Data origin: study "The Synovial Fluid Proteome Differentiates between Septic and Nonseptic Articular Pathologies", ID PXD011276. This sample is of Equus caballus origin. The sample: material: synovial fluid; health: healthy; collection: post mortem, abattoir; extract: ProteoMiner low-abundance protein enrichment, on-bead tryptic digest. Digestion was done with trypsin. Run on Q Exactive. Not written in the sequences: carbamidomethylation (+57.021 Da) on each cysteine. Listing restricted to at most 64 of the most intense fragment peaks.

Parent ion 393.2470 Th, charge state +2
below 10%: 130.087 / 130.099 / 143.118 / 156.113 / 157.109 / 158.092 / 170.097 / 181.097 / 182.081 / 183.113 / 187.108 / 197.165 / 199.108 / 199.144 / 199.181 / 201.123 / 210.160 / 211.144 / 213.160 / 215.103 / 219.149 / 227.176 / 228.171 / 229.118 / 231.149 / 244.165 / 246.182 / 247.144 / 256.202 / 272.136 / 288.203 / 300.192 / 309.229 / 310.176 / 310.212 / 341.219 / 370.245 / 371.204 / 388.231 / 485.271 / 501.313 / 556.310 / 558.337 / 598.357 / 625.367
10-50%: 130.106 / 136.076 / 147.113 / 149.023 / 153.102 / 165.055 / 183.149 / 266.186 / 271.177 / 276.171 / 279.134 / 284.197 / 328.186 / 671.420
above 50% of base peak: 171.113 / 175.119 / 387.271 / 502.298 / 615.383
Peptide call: AVLQNLK
Reliability: weak
Identified fragments:
mz,ion
147.11,y1
502.30,y4
615.38,y5
171.11,b2
284.20,b3
130.09,y1-NH3
485.27,y4-NH3
598.36,y5-NH3
153.10,b2-H2O
266.19,b3-H2O
143.12,a2
256.20,a3
213.16,internal VL
341.22,internal VLQ